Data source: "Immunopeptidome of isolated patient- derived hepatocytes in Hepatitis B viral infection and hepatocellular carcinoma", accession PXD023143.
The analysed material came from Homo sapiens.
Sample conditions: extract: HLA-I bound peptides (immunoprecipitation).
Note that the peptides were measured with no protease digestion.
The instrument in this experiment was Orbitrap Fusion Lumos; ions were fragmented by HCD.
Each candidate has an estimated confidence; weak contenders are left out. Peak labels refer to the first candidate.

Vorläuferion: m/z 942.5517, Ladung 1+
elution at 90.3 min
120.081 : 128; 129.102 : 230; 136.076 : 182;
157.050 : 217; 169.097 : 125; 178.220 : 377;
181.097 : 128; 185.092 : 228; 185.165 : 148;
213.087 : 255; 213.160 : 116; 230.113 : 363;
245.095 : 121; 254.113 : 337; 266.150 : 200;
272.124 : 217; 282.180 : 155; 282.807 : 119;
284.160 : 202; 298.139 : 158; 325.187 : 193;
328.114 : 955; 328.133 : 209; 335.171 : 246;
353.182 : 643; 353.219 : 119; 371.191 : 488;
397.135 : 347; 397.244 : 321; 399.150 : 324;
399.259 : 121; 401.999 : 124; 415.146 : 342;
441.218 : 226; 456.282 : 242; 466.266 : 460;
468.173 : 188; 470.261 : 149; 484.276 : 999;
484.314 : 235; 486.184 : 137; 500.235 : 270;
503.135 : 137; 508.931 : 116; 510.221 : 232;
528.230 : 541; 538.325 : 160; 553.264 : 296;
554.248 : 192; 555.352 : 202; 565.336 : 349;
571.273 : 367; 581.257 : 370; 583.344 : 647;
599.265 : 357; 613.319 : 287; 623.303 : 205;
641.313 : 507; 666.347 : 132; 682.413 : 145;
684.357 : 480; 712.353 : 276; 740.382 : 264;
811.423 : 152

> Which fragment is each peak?
b2 +SP (185.09) | b3 +S (272.12) | b4 +V (371.19) | b5 +L (484.28) | b6 +V (583.34) | b7 +V (682.41) | b4-H2O (353.18) | b5-H2O (466.27) | b6-H2O (565.34) | a5 (456.28) | a6 (555.35) | internal PSV-H2O (266.15) | internal PSV (284.16) | internal PSVL (397.24) | internal SVLV (399.26)

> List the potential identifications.
SPSVLVVEL, 99%

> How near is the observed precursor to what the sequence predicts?
Theoretical m/z = 942.5506, thus error = +1.1 ppm.

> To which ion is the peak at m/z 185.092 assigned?
The signal at m/z 185.092 corresponds to b2, namely the first 2 residues (SP), charge 1+.